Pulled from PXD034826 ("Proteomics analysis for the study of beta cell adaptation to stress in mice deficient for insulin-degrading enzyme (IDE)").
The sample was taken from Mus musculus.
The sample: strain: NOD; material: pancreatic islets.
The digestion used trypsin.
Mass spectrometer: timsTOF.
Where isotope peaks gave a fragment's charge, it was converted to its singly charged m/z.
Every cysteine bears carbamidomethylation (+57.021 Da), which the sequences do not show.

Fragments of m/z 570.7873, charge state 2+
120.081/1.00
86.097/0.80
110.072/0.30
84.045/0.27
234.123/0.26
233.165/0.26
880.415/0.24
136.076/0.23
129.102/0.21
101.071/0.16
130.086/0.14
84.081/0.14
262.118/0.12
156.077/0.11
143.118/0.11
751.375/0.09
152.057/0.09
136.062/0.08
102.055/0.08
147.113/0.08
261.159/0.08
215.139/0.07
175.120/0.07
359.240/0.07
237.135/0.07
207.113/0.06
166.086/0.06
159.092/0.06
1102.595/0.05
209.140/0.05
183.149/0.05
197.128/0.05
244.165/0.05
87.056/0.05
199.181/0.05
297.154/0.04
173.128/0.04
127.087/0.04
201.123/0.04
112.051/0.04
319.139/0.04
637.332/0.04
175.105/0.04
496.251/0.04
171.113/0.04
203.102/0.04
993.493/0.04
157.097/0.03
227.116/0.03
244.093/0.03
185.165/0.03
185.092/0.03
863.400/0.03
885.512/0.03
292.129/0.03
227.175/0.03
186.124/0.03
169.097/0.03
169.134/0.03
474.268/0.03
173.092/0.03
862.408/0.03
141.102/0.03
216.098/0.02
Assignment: FLENYDAIR
Est. probability: 99%
Error: -0.9 ppm | Matched intensity: 52% | Bond coverage: 7 of 8 | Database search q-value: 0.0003 | Organism: Mus musculus | Measured neutral mass: 1139.560 Da
Annotated peaks:
- 84.05: imm(E-H2O)
- 86.10: imm(L/I)
- 87.06: imm(N)
- 102.06: imm(E)
- 120.08: imm(F)
- 136.08: imm(Y)
- 175.12: y1+
- 216.10: internal EN-CO
- 233.17: a2+
- 244.09: internal EN
- 261.16: b2+
- 359.24: y3+
- 474.27: y4+
- 637.33: y5+
- 751.38: y6+
- 862.41: y7-H2O+
- 863.40: y7-NH3+
- 880.42: y7+
- 993.49: y8+